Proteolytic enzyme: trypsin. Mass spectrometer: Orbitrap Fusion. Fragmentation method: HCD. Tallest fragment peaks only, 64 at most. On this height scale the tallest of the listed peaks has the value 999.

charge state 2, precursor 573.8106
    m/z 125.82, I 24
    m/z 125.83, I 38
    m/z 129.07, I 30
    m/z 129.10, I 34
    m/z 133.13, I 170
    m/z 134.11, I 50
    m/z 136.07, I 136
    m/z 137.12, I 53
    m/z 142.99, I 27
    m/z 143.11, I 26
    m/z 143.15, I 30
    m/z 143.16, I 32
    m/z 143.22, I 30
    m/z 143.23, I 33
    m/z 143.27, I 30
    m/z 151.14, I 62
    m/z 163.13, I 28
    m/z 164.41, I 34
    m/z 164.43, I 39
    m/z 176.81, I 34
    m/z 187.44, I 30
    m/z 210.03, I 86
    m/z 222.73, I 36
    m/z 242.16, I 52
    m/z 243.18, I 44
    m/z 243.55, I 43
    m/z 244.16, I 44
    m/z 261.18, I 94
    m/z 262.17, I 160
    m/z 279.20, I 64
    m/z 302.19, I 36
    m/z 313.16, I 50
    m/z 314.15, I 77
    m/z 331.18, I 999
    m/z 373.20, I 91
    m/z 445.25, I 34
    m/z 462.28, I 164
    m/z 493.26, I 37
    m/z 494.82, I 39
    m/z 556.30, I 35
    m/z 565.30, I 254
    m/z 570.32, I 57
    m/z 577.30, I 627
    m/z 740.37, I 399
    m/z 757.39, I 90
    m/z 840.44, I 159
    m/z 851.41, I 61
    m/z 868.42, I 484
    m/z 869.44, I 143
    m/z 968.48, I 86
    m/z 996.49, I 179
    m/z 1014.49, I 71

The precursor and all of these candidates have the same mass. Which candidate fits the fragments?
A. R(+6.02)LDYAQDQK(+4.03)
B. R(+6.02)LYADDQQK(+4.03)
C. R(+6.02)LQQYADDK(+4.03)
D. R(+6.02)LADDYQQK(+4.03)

D
Looking at matched b and y ions, we get 4 for A, 5 for B, 2 for C and 8 for D.

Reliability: near certain, 99%
Annotated peaks: 151.14 y1 | 279.20 y2 | 570.32 y4 | 462.28 b4 | 577.30 b5 | 740.37 b6 | 868.42 b7 | 996.49 b8 | 133.13 y1-18 | 134.11 y1-17 | 261.18 y2-18 | 262.17 y2-17 | 445.25 b4-17 | 840.44 a7 | 968.48 a8 | 565.30 prec-17(2+) | 136.07 Imm-Y